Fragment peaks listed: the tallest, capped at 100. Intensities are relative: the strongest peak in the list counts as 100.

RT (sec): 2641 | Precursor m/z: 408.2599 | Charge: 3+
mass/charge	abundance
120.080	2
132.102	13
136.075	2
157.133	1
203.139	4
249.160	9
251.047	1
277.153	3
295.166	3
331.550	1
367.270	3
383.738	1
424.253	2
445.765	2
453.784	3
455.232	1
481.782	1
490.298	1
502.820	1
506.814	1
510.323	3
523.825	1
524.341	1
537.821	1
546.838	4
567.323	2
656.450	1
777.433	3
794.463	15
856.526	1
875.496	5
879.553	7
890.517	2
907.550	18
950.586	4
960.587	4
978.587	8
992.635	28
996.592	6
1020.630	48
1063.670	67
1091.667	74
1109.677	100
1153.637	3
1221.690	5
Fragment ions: y10 = 1109.677; b10 = 1091.667; a10 = 1063.670; b9 = 1020.630; a9 = 992.635; b8 = 907.550; b7 = 794.463; y1 = 132.102; a8 = 879.553; y2 = 203.139; b7-17 = 777.433; b8-17 = 890.517; b5 = 567.323; b8-17^2 = 445.765; y6 = 656.450; b10-17^2 = 537.821; y9^2 = 506.814; y8 = 856.526
Peptide: LPRAEARLLAL
Assignment confidence: 99%
Could also be: none in contention
Mods: none
Formula: C55H99N17O14
Precursor error: +1.7 ppm
Bond coverage: 8 of 10
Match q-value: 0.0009
Measured neutral mass: 1221.758 Da
Residues whose order the peaks leave open: A4-E5, A6-R7

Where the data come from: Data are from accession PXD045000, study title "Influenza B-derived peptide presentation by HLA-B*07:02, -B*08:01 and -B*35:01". The sample originates from Homo sapiens. Sample conditions: strain: C1R.B*07:02; material: B-lymphoblastoid cells; genotype: transfected with HLA-B*07:02; treatment: uninfected; extract: HLA class I peptides immunopurified with W6/32 antibody; fraction: pool 6. Protease treatment was omitted before the peptides were measured. The instrument was Q Exactive.